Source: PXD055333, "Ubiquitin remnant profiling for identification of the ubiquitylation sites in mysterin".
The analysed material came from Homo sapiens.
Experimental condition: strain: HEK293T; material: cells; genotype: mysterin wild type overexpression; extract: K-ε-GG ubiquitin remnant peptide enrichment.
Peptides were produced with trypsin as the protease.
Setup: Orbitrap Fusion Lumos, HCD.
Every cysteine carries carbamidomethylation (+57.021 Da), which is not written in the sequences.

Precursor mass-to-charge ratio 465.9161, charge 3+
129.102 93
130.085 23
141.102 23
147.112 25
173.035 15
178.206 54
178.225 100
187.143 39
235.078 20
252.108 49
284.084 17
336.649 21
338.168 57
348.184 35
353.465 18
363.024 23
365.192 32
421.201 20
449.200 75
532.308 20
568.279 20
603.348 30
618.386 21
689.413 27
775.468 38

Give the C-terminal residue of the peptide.
The residue is lysine (K).

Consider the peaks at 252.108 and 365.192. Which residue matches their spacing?
The distance between the peaks is 113.084, which fits the residue mass of leucine or isoleucine (L/I), 113.084.

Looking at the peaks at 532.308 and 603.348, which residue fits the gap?
That is a gap of 71.040, so it matches alanine (A) (residue mass 71.037).

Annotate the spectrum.
y1 147.112; y3 348.184; y5 532.308; y6 603.348; b2 252.108; b3 365.192; y1-18 129.102; y1-17 130.085

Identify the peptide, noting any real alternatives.
- NHLEGK[+114.0429]AAISNK, 99%